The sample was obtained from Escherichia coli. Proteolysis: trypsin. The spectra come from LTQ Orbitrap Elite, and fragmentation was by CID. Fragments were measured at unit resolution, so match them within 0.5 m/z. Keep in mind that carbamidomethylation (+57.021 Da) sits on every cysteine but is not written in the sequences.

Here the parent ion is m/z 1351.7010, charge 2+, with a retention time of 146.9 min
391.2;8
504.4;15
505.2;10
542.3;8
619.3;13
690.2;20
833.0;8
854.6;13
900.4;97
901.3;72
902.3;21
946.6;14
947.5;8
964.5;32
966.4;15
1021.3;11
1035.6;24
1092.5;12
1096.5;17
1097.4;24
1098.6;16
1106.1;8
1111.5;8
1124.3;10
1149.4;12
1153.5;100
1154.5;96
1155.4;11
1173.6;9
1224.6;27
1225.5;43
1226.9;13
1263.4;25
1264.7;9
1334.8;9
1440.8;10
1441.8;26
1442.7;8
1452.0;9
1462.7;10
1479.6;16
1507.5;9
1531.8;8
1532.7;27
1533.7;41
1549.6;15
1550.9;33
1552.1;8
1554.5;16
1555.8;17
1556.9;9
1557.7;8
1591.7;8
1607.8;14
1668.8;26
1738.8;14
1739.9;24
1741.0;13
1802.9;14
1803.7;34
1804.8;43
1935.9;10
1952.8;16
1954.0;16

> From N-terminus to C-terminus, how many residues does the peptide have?
Peptide length = 26 residues.

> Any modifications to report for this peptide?
No, none to report.

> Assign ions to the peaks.
ion	m/z
y3	391.2
y4	504.4
y6	690.2
y8	900.4
y10	1096.5
y11	1153.5
y12	1224.6
y14	1440.8
y15	1554.5
y17	1738.8
y19	1952.8
b9	964.5
b10	1035.6
b15	1549.6
b18	1802.9
y19-17	1935.9
b15-18	1531.8
b15-17	1532.7
y5 or b6-18	619.3
y8 iso1	901.3
y19 iso1	1954.0

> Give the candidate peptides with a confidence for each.
YAVTAMLDVALNSEAGPVPLADISER [very high]

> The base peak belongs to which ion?
The peak at m/z 1153.5 comes from y11, that is, the last 11 residues (GPVPLADISER), charge 1+.

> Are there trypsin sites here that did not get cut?
No.